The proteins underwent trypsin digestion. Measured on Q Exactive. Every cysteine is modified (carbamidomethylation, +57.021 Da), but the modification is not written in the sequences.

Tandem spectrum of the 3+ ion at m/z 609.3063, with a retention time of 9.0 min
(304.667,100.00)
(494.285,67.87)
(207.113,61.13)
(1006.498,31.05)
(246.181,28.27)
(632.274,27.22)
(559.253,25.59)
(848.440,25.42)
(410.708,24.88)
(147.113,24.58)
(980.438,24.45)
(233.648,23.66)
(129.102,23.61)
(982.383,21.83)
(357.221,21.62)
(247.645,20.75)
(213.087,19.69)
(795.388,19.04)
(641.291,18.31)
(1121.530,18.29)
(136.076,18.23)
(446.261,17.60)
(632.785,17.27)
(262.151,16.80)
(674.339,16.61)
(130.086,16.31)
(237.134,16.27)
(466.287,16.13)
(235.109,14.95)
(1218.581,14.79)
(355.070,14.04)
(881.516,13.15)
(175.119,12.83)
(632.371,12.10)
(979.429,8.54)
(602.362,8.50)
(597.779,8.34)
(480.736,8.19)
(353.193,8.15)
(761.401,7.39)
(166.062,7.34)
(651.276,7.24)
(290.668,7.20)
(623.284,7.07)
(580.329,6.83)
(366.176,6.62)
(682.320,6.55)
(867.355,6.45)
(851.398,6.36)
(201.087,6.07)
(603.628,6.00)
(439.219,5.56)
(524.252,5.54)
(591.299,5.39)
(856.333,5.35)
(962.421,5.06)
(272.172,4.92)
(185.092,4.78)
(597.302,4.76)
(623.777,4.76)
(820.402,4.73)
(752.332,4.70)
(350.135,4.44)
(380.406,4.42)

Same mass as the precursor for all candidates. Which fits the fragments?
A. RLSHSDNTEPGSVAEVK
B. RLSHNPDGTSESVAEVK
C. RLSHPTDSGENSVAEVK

Candidate B, RLSHNPDGTSESVAEVK.

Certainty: 0.99
Assignments: y1-H2O (129.10), y1-NH3 (130.09), y1 (147.11), int(PD-CO) (185.09), int(AE) (201.09), int(PD) (213.09), y2 (246.18), b4^2+ (247.65), b5^2+ (304.67), b6^2+ (353.19), b3 (357.22), b7^2+ (410.71), b8^2+ (439.22), y4 (446.26), a4 (466.29), b9-H2O^2+ (480.74), b4 (494.29), b10-H2O^2+ (524.25), b5-NH3 (591.30), b11^2+ (597.78), precursor-NH3^3+ (603.63), y6 (632.37), b12-NH3^2+ (632.79), b12^2+ (641.29), b13-NH3^2+ (682.32), y7 (761.40), b7 (820.40), y8 (848.44), y10 (1006.50), y11 (1121.53), y12 (1218.58)